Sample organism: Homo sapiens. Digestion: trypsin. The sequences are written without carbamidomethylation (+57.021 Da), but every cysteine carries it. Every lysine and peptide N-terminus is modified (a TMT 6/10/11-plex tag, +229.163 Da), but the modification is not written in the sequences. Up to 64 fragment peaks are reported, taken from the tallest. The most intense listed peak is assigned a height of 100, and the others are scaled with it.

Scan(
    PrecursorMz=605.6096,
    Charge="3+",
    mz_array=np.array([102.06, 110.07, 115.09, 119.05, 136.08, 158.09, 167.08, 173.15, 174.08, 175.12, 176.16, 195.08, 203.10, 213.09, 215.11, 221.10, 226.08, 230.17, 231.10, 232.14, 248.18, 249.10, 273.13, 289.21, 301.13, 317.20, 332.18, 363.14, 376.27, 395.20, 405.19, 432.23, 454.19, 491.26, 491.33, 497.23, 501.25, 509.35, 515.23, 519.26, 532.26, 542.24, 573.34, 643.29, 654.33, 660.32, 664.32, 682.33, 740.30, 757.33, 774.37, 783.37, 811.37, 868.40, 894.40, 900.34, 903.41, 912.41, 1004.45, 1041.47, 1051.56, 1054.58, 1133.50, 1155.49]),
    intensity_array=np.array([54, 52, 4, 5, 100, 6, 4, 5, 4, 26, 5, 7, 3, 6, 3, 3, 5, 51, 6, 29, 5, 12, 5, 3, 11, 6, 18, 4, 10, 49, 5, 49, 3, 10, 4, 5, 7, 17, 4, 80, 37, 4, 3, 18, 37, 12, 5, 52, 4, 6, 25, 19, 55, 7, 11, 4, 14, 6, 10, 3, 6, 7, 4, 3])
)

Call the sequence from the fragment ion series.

The precursor's neutral mass is 1813.807 Da, given m/z 605.6096 and charge 3+.

The y series is read from the C-terminus and starts from water plus a proton (19.018):
y1 175.12: +156.10 = R
y2 232.14: +57.02 = G
y3 395.20: +163.06 = Y
y4 532.26: +137.06 = H
y5 660.32: +128.06 = Q
y6 774.37: +114.05 = N
y7 903.41: +129.04 = E
y8 1004.45: +101.04 = T
y9 1133.50: +129.05 = E
Taking the last y ion from MH+ leaves 681.31 = an unread stretch

b ions in order from the N-terminus, measured from a proton (1.007):
b1 317.20: +316.19 = S with the terminal +229.16
b2 432.23: +115.03 = D
b3 519.26: +87.03 = S
b4 682.33: +163.07 = Y
b5 811.37: +129.04 = E
b6 912.41: +101.04 = T

The sequence assigned to this spectrum is SDSYETENQHYGR, and its computed mass is 1813.807 Da.

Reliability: high
Peak identities: 175.12 y1 | 232.14 y2 | 395.20 y3 | 532.26 y4 | 660.32 y5 | 774.37 y6 | 903.41 y7 | 1004.45 y8 | 1133.50 y9 | 317.20 b1 | 432.23 b2 | 519.26 b3 | 682.33 b4 | 811.37 b5 | 912.41 b6 | 158.09 y1-NH3 | 215.11 y2-NH3 | 515.23 y4-NH3 | 643.29 y5-NH3 | 757.33 y6-NH3 | 501.25 b3-H2O | 664.32 b4-H2O | 894.40 b6-H2O | 289.21 a1 | 491.26 a3 | 654.33 a4 | 783.37 a5 | 203.10 internal ET-CO | 213.09 internal ET-H2O | 231.10 internal ET | 273.13 internal HY-CO | 301.13 internal HY | 102.06 immonium E | 110.07 immonium H | 136.08 immonium Y | 230.17 intact tag